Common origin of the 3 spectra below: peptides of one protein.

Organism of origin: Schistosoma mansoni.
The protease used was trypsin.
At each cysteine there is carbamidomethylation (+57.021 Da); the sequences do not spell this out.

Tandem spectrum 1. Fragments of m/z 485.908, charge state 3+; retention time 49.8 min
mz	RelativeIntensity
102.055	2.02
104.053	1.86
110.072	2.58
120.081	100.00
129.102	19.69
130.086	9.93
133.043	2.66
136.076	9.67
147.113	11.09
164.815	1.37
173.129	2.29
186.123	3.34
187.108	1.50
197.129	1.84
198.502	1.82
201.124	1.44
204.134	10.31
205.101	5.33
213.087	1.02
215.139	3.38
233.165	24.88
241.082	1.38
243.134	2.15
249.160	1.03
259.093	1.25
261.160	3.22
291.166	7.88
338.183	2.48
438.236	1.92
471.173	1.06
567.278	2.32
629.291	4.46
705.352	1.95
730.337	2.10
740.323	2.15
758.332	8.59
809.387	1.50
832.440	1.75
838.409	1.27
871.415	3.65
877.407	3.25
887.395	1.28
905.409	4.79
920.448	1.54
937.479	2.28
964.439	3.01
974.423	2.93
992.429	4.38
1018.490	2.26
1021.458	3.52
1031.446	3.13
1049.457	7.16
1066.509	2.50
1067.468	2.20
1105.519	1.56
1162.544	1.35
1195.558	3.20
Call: FLEEVRDEFSGK 99%
Peak identities: 147.113 y1+, 204.134 y2+, 291.166 y3+, 438.236 y4+, 567.278 y5+, 838.409 y7+, 937.479 y8+, 1066.509 y9+, 1195.558 y10+, 261.160 b2+, 1018.490 b8+, 129.102 y1-H2O+, 130.086 y1-NH3+, 186.123 y2-H2O+, 187.108 y2-NH3+, 920.448 y8-NH3+, 233.165 a2+, 215.139 internal LE-CO, 241.082 internal EE-H2O, 243.134 internal LE, 259.093 internal EE, 102.055 imm(E), 120.081 imm(F)

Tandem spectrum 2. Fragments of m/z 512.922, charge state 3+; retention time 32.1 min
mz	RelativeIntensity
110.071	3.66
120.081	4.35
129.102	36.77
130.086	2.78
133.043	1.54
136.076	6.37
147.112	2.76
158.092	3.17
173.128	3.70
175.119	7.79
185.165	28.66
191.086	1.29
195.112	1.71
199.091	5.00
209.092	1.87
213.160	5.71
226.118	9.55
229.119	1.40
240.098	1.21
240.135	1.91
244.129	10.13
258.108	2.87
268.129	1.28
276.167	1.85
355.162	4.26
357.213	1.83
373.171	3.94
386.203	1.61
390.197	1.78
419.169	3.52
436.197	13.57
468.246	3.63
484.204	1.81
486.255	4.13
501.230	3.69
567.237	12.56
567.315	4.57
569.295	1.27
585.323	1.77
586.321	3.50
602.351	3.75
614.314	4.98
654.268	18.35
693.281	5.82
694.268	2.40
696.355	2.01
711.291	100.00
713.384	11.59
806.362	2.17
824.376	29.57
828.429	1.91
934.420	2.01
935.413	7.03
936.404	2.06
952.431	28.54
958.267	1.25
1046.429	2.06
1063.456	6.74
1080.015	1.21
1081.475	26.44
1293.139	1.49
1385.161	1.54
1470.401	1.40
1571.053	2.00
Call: VLDKEQIGSMCTR 99%
Peak identities: 175.119 y1+, 276.167 y2+, 436.197 y3+, 567.237 y4+, 654.268 y5+, 711.291 y6+, 824.376 y7+, 952.431 y8+, 1081.475 y9+, 213.160 b2+, 585.323 b5+, 713.384 b6+, 158.092 y1-NH3+, 419.169 y3-NH3+, 693.281 y6-H2O+, 694.268 y6-NH3+, 806.362 y7-H2O+, 934.420 y8-H2O+, 935.413 y8-NH3+, 1063.456 y9-H2O+, 567.315 b5-H2O+, 696.355 b6-NH3+, 185.165 a2+, 229.119 internal LD, 240.098 internal EQ-H2O, 244.129 internal DK, 258.108 internal EQ, 355.162 internal DKE-H2O, 357.213 internal LDK, 373.171 internal DKE, 386.203 internal KEQ, 486.255 internal LDKE, 501.230 internal DKEQ, 133.043 imm(C(cam))

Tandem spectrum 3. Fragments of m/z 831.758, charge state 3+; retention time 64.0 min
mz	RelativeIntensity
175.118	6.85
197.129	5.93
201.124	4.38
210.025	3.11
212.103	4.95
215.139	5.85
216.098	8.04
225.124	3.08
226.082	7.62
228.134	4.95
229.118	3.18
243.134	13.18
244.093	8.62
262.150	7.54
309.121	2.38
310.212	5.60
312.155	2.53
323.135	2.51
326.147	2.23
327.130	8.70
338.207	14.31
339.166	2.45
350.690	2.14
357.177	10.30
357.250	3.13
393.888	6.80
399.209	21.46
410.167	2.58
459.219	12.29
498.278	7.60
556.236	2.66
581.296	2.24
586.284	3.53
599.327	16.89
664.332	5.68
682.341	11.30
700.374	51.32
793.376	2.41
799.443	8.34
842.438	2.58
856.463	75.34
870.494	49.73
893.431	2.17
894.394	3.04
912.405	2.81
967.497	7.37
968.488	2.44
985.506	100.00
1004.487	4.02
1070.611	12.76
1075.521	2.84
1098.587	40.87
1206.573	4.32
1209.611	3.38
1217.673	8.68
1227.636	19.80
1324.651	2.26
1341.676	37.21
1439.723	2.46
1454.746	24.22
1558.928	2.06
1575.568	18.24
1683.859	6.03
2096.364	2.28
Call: [-17.0265]-QIIENTQTQLNEIEGVTTVHSR 99%
Peak identities: 175.118 y1+, 262.150 y2+, 399.209 y3+, 498.278 y4+, 599.327 y5+, 700.374 y6+, 350.690 y6++, 799.443 y7+, 856.463 y8+, 985.506 y9+, 1098.587 y10+, 1227.636 y11+, 1341.676 y12+, 1683.859 y15+, 842.438 y15++, 225.124 b2+, 338.207 b3+, 581.296 b5+, 682.341 b6+, 967.497 y9-H2O+, 968.488 y9-NH3+, 1324.651 y12-NH3+, 664.332 b6-H2O+, 793.376 b7-NH3+, 893.431 b8-H2O+, 197.129 a2+, 310.212 a3+, 201.124 internal VT, 215.139 internal IE-CO, 216.098 internal NT, 226.082 internal EN-H2O, 228.134 internal LN, 243.134 internal IE, 244.093 internal EN, 339.166 internal IEN-H2O, 357.177 internal IEN, 459.219 internal TQTQ

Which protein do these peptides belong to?
26S proteasome non-ATPase regulatory subunit 13 (C4QP66).

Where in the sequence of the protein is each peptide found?
FLEEVRDEFSGK (106-117), QIIENTQTQLNEIEGVTTVHSR (145-166), VLDKEQIGSMCTR (352-364).

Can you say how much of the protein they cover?
Coverage 12% (47/388 residues).